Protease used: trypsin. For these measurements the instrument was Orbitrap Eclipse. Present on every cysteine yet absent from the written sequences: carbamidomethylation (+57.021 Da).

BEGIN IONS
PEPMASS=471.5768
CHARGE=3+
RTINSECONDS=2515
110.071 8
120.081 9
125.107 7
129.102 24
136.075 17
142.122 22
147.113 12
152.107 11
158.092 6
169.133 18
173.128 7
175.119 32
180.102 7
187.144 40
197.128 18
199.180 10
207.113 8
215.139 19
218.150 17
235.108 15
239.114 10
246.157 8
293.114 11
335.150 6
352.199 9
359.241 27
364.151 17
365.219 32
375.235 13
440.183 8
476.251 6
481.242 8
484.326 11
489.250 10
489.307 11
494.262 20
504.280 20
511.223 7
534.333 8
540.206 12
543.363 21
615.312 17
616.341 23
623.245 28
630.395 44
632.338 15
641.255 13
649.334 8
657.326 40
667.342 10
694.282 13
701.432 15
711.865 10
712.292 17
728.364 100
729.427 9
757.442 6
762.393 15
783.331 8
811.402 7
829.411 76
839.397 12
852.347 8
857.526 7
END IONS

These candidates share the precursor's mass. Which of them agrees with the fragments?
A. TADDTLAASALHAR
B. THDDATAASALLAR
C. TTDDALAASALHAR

Answer: B, THDDATAASALLAR. How many b and y ions match? 2 for A, 11 for B and 2 for C.

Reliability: near certain
Interpreted peaks:
immonium H	110.071
y1-NH3	158.092
y1	175.119
b2	239.114
y2	246.157
y3	359.241
b5	540.206
y5	543.363
b6-H2O	623.245
y6	630.395
b6	641.255
b7-H2O	694.282
y7	701.432
b7	712.292
b8	783.331
b9-H2O	852.347